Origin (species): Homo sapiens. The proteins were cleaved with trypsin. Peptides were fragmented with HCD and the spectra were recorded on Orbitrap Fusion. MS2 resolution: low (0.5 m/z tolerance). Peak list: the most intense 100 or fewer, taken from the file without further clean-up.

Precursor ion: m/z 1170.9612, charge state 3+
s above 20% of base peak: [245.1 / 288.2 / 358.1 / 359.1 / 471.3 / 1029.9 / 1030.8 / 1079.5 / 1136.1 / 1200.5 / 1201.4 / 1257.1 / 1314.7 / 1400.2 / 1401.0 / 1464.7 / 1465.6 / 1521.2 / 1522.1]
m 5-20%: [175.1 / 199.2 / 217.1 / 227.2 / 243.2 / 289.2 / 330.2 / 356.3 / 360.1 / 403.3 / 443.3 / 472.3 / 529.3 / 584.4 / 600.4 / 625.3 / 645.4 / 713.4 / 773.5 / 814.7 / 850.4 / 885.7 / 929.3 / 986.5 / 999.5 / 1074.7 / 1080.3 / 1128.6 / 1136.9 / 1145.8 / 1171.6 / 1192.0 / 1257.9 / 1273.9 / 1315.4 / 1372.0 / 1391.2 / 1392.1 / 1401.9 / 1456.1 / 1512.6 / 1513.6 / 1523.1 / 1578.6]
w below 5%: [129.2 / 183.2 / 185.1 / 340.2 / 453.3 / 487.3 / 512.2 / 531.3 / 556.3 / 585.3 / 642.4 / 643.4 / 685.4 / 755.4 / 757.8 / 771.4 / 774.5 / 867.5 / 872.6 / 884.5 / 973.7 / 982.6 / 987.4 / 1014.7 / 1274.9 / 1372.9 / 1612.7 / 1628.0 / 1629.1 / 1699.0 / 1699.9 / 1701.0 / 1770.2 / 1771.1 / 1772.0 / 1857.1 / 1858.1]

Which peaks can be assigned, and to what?
- y1 +R, 175.1
- y2 +I, 288.2
- y3 +D, 403.3
- y4 +K, 531.3
- y5 +N, 645.4
- y6 +K, 773.5
- y7 +V, 872.6
- y8 +T, 973.7
- y8^2, 487.3
- y9 +T, 1074.7
- y10 +A, 1145.8
- y11 +Q, 1273.9
- y14 +LIQ, 1628.0
- y14^2, 814.7
- y15 +A, 1699.0
- y16 +A, 1770.2
- y16^2, 885.7
- y17 +S, 1857.1
- y17^2, 929.3
- y18^2 +N, 986.5
- y19^2 +S, 1029.9
- y20^2 +V, 1079.5
- y21^2 +L, 1136.1
- y22^2 +E, 1200.5
- y23^2 +I, 1257.1
- y24^2 +D, 1314.7
- y26^2 +GN, 1400.2
- y27^2 +E, 1464.7
- y28^2 +L, 1521.2
- b2 +DE, 245.1
- b3 +L, 358.1
- b4 +I, 471.3
- b5 +L, 584.4
- b6 +E, 713.4
- b8 +GN, 884.5
- b9 +D, 999.5
- y10-NH3, 1128.6
- b3-H2O, 340.2
- b4-H2O, 453.3
- a2, 217.1
- a3, 330.2
- a4, 443.3
- a5, 556.3
- a6, 685.4
- b3+i, 359.1
- b4+i, 472.3
- b5+i, 585.3
- y6+i, 774.5
- y11+i, 1274.9
- y14+i, 1629.1
- y15+i, 1699.9
- y17+i, 1858.1

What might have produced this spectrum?
DELILEGNDIELVSNSAALIQQATTVKNKDIR
Estimated confidence: 0.99
Alternative assignments: none